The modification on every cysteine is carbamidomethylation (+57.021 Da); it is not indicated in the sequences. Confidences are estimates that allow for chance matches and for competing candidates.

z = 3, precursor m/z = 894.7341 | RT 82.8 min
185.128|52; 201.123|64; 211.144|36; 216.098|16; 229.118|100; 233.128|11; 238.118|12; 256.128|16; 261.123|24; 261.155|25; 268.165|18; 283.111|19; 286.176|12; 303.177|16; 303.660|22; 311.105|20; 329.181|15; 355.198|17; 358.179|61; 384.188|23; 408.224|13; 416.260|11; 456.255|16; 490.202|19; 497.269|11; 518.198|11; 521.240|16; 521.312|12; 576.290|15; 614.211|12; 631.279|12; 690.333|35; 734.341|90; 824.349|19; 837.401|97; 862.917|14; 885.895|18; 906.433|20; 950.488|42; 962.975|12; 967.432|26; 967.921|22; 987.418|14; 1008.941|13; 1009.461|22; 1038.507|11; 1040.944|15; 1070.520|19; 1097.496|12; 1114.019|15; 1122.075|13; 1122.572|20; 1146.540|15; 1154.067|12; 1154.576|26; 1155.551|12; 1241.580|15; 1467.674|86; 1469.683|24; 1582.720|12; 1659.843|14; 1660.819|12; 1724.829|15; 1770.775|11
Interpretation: VEYPIM(ox)YSTDPEN(-nh3)GHIFNCIQR (uncertain)
Precursor neutral mass: 2681.180 Da
Interpreted peaks: 229.12 -> b2; 837.40 -> y6; 734.34 -> y12^2+; 1467.67 -> y12; 201.12 -> a2; 358.18 -> int(PIM(ox)); 950.49 -> y7; 211.14 -> int(PI); 690.33 -> y5; 967.43 -> y16^2+; 261.12 -> int(YP); 311.11 -> int(M(ox)Y); 283.11 -> int(M(ox)Y-28); 1070.52 -> y8-17; 885.90 -> y15^2+; 303.18 -> y2; 521.24 -> int(YPIM(ox)); 1241.58 -> y10; 576.29 -> y4; 1040.94 -> y17^2+; 1008.94 -> y17-64^2+; 631.28 -> int(PEN(-nh3)GHI); 1097.50 -> y18^2+; 233.13 -> int(YP-28); 416.26 -> y3; 1770.78 -> y15; 518.20 -> int(PEN(-nh3)GH)

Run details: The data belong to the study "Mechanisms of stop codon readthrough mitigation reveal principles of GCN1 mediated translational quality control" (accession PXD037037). Species listed for the study: Caenorhabditis elegans and Homo sapiens. The proteins had been digested by trypsin. MS instrument: Q Exactive HF | fragmentation: HCD.